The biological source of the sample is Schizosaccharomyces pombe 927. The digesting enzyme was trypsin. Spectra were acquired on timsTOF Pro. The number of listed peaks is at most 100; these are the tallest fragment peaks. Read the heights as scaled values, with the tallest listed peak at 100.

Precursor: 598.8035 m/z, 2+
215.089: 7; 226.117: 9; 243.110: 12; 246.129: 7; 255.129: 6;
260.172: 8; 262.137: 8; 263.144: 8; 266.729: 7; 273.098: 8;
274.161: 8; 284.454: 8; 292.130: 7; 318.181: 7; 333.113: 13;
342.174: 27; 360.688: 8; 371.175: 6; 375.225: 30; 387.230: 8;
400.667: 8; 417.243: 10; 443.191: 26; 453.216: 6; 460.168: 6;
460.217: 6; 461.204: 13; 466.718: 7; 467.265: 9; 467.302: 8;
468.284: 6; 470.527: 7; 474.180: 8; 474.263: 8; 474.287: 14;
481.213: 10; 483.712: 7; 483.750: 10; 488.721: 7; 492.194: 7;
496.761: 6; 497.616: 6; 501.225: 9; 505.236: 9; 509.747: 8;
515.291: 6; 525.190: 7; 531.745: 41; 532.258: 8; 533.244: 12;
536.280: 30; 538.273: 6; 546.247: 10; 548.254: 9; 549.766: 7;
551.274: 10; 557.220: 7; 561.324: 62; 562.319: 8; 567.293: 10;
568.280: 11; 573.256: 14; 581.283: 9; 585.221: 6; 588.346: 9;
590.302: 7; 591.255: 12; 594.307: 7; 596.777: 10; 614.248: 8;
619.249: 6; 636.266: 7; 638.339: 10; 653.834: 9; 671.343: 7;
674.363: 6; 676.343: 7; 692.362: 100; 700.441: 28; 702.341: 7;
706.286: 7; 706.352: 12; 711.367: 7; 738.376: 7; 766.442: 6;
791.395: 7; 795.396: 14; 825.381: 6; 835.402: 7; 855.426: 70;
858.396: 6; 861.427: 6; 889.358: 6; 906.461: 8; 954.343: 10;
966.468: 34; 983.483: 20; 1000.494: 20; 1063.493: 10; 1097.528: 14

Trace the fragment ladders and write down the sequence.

Precursor m/z 598.8035 at 2+ works out to 1195.592 Da neutral mass.

y series, read from the C-terminus, beginning at water plus a proton (19.018):
y2 262.137: +243.119 = a mass that would fit D + K, or G + W, or R + S
y3 375.225: +113.088 = L/I
y4 474.287: +99.062 = V
y5 561.324: +87.037 = S
y6 692.362: +131.038 = M
y7 855.426: +163.064 = Y
y8 983.483: +128.057 = Q
y9 1097.528: +114.045 = N
From the last y ion to the intact peptide (MH+): 99.07 = V

We read the b series from the N-terminus, starting from a proton (1.007):
b(n) 342.174: +341.167 = a stretch that the mass alone does not identify
b(n) 505.236: +163.062 = Y

These singly charged ions give only part of the sequence: VNQYMSVL{243.119}. Mass does not tell L from I, so L stands for either.

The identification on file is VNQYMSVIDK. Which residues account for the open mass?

243.119: DK, 243.122 by calculation
The peptide's calculated mass is 1195.591 Da.

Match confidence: 0.99
Annotated peaks: y2 at 262.14 | y3 at 375.23 | y4 at 474.29 | y5 at 561.32 | y6 at 692.36 | y7 at 855.43 | y8 at 983.48 | y9 at 1097.53 | b3 at 342.17 | b4 at 505.24 | y6-H2O at 674.36 | y8-NH3 at 966.47 | b5-NH3 at 619.25 | b6-NH3 at 706.29 | internal YMSV at 481.21